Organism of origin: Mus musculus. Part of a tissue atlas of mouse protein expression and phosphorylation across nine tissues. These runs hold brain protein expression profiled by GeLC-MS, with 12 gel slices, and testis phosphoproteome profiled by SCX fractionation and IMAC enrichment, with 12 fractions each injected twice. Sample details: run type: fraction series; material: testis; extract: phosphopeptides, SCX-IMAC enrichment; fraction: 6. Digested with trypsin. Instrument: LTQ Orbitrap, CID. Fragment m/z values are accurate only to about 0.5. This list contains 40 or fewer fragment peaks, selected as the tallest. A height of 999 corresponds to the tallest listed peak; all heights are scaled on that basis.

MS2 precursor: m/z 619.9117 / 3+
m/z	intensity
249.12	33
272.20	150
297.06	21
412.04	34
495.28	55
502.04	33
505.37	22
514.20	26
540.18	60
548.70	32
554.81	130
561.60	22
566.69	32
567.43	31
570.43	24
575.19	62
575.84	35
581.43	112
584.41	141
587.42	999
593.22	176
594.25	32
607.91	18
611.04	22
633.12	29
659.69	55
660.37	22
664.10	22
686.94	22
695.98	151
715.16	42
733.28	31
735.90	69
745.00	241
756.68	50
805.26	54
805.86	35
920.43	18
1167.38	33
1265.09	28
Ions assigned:
  272.20 y2 +PR
  593.22 y5 +PGS(ph)
  297.06 y5²⁺
  659.69 y11²⁺
  805.26 y13²⁺ +YQ
  249.12 b2 +(pyro)-QH
  412.04 b3 +Y
  540.18 b4 +Q
  514.20 b8²⁺
  495.28 y5-H3PO4
  575.19 y5-H2O
  733.28 y7-H3PO4
  611.04 y11-H3PO4²⁺
  505.37 b8-H2O²⁺
  548.70 b9-H3PO4²⁺
  584.41 b10-H3PO4²⁺
  745.00 b13-H3PO4²⁺
  587.42 parent-H3PO4³⁺
  594.25 y5 iso1
Proposed sequence: (pyro)-QHYQKETES(ph)APGS(ph)PR
Confidence in the match: 80%
Other candidates: (pyro)-QHYQKET(ph)ESAPGS(ph)PR - 20%
Same sequence; the site is what is uncertain.
Protein match: La-related protein 1 (Larp1, Q6ZQ58)
Position in protein: 486-500
Species: Mus musculus
Measured neutral mass: 1856.713 Da